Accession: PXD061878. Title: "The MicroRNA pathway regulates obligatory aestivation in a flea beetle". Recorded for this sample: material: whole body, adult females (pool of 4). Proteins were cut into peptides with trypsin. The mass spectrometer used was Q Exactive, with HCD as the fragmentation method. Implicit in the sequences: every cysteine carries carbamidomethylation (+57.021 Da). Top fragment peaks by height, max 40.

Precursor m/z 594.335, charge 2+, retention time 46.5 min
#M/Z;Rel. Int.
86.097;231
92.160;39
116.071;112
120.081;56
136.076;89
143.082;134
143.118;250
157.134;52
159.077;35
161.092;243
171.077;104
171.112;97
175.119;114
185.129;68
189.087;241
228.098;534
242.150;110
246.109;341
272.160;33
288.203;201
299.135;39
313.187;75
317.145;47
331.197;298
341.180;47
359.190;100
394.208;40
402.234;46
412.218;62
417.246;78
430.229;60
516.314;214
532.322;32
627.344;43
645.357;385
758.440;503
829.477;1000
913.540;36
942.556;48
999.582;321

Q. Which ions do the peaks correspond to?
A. y1 175.12, y2 288.20, y3 417.25, y4 516.31, y5 645.36, y6 758.44, y7 829.48, y8 942.56, y9 999.58, b2 189.09, b3 246.11, b4 359.19, b5 430.23, y5-H2O 627.34, b2-H2O 171.08, b3-H2O 228.10, b4-H2O 341.18, b5-H2O 412.22, a2 161.09, a4 331.20, a5 402.23, internal-GI-CO 143.12, internal-IA-CO 157.13, internal-TG 159.08, internal-GI 171.11, internal-IA 185.13, internal-GIA 242.15, internal-TGI 272.16, imm L/I 86.10

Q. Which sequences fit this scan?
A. STGIALEVEIR
Chance of being right: 99%